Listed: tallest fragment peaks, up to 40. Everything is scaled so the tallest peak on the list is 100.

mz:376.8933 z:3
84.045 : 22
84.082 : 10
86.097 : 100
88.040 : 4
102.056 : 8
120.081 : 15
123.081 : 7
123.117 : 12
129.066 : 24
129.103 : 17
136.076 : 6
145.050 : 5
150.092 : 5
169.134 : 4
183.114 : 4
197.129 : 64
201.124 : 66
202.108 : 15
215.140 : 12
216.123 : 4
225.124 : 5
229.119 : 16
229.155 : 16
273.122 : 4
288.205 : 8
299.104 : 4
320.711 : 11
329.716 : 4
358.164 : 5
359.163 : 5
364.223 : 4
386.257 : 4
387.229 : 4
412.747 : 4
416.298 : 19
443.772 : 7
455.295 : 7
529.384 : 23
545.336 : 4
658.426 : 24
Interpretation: EIDLEIKRL (prob. 99%)
Formula: C50H89N13O16
Theoretical neutral mass: 1127.6550 Da
Share of listed intensity explained: 45%
Backbone bonds with an ion: 6 of 8
Source protein: ATP-dependent zinc metalloprotease FtsH (ftsH, A0A0K2GB75)
Taxon: Nitrospira moscoviensis
Measured neutral mass: 1127.658 Da
Matched peaks: y2 +RL at 288.21, y3 +K at 416.30, y4 +I at 529.38, y5 +E at 658.43, y5^2 at 329.72, y6^2 +L at 386.26, y7^2 +D at 443.77, b3 +EID at 358.16, y5-H2O^2 at 320.71, b2-H2O at 225.12, a1 at 102.06, a2 at 215.14, immonium E-H2O at 84.05, immonium K-NH3 at 84.08, immonium L/I at 86.10, immonium D at 88.04

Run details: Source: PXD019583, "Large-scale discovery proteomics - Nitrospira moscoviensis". The sample analysed here came from Nitrospira moscoviensis. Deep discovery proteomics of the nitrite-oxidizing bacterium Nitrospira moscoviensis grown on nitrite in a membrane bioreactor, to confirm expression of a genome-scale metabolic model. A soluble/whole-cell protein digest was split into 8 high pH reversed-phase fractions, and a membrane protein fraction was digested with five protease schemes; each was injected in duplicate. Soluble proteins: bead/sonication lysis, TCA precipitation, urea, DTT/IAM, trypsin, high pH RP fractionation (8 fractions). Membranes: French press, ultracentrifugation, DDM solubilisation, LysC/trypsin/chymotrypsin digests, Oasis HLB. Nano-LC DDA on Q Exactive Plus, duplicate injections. Sample details: strain: M-1; genome: NZ_CP011801.1; material: cells; medium: NOB mineral salts medium with nitrite; setting: membrane bioreactor, steady state; extract: membrane protein fraction (DDM solubilised). Digestion of the proteins employed chymotrypsin.